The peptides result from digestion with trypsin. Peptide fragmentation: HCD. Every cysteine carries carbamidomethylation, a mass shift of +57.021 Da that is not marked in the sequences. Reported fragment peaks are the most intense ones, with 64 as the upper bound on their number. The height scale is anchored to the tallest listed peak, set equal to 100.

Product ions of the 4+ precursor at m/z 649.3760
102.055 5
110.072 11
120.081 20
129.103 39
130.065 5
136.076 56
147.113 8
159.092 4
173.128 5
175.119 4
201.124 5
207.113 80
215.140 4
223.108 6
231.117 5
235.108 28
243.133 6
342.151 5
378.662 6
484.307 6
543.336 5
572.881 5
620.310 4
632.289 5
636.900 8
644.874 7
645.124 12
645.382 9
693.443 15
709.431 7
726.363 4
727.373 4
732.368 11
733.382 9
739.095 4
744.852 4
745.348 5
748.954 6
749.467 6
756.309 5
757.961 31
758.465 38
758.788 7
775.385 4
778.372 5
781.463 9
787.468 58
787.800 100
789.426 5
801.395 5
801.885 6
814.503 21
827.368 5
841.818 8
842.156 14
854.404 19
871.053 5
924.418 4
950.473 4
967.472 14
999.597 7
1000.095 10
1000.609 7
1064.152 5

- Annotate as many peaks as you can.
  147.113 y1+
636.900 y10++
693.443 y11++
757.961 y12++
814.503 y13++
543.336 y13+++
871.053 y14++
999.597 y16++
709.431 y17+++
758.465 y18+++
787.468 y19+++
841.818 y20+++
235.108 b2+
854.404 b7+
726.363 b12++
129.103 y1-H2O+
748.954 y12-H2O++
950.473 b8-NH3+
207.113 a2+
644.874 precursor-H2O++++
645.124 precursor-NH3++++
215.140 internal IE-CO
243.133 internal IE
102.055 imm. E
120.081 imm. F
136.076 imm. Y
787.800 y19+++ 13C
842.156 y20+++ 13C
1000.095 y16++ 13C

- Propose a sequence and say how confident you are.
  * AYSFKEQIIELELKEEIKKKK (prob. 0.99)

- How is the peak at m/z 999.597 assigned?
  The peak at m/z 999.597 belongs to y16++, i.e. the last 16 residues (EQIIELELKEEIKKKK), charge 2+.